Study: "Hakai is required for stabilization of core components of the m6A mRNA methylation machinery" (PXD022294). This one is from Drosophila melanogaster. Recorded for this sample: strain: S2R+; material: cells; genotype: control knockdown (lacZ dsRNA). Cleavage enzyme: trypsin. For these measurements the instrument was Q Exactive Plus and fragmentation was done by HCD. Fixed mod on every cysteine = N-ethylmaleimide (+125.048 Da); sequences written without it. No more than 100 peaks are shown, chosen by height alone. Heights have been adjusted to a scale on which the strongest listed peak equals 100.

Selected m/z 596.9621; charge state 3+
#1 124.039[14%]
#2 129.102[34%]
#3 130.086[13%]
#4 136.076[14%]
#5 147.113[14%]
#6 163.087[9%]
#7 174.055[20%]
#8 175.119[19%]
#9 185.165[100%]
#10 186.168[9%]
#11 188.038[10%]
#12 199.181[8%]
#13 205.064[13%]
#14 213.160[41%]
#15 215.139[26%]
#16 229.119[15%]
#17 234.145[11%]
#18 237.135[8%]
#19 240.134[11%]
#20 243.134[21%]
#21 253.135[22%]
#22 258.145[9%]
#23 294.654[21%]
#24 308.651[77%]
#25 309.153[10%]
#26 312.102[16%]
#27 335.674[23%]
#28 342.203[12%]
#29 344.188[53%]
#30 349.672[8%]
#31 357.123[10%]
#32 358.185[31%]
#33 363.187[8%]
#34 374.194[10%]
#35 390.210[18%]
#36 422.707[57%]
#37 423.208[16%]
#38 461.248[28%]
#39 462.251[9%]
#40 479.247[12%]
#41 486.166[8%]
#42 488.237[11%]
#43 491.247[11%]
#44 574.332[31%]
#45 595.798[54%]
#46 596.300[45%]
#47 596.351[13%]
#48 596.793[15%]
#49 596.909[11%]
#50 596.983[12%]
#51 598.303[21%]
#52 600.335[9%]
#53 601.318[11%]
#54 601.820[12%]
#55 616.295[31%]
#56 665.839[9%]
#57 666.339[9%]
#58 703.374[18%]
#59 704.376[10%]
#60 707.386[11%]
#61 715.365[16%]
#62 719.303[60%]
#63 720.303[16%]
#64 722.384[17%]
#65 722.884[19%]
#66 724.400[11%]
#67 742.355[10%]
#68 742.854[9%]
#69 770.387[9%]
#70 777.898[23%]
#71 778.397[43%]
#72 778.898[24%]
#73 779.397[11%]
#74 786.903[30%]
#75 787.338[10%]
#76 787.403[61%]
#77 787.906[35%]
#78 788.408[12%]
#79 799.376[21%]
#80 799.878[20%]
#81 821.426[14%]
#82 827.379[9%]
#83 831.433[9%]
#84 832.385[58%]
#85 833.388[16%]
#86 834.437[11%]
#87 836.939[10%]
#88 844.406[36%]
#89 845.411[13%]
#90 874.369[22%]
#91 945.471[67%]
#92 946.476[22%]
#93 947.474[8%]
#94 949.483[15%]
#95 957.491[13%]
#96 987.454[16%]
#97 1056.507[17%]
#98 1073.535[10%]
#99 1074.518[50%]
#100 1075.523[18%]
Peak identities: y1 (147.11), y2 (234.15), y3 (363.19), y4 (491.25), y5 (719.30), y6 (832.39), y7 (945.47), y8 (1074.52), b2 (237.14), b3 (374.19), b4 (488.24), b5 (616.30), b5^2 (308.65), b6 (715.37), b6^2 (358.19), b7 (844.41), b7^2 (422.71), b8 (957.49), b8^2 (479.25), y1-H2O (129.10), y1-NH3 (130.09), y8-H2O (1056.51), b6-NH3^2 (349.67), b7-NH3 (827.38), int(CQE) (486.17), b5^2 iso1 (309.15), b7^2 iso1 (423.21), y5 iso1 (720.30), y6 iso1 (833.39), b7 iso1 (845.41), y7 iso1 (946.48), y7 iso2 (947.47), y8 iso1 (1075.52)
Interpretation: VHHNQVEIICQESK
Chance of being right: 0.99
Calculated mass: 1787.8625 Da
Share of listed intensity explained: 38%
Bonds covered: 12 of 13
Taxon: Drosophila melanogaster
Order taken from the database: V1-H2
Looks chimeric with: LVELEKQNQELASQR, charge 3, m/z 595.65; its peaks: y1 (175.12), b2 (213.16), b3 (342.20), y3 (390.21), y4 (461.25), y5 (574.33), y6 (703.37), y7 (831.43), y9 (1073.54)